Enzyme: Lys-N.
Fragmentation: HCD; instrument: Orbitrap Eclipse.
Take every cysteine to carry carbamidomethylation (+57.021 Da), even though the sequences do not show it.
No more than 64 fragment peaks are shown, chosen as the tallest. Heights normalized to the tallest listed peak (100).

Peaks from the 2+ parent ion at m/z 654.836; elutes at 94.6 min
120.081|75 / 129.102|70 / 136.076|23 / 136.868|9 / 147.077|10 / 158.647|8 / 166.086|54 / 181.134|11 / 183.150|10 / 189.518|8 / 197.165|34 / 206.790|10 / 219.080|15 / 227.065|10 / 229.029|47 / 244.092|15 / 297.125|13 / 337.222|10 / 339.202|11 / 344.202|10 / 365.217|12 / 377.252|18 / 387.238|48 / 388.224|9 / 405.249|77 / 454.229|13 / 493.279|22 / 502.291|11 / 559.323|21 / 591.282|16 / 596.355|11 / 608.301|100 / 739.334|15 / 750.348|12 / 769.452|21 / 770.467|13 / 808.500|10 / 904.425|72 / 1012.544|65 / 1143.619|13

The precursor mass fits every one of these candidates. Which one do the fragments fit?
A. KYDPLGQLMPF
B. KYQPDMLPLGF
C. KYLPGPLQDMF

Result: C, KYLPGPLQDMF.

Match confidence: confident, 99%
Peak annotations: 120.08 = imm(F); 136.08 = imm(Y); 166.09 = y1; 244.09 = internal-QD; 297.13 = y2; 339.20 = internal-PLQ; 365.22 = internal-LPGP; 377.25 = a3; 387.24 = b3-H2O; 388.22 = b3-NH3; 405.25 = b3; 454.23 = internal-PLQD; 493.28 = internal-PGPLQ; 559.32 = b5; 608.30 = internal-PGPLQD; 750.35 = y6; 769.45 = b7; 904.43 = y8; 1012.54 = b9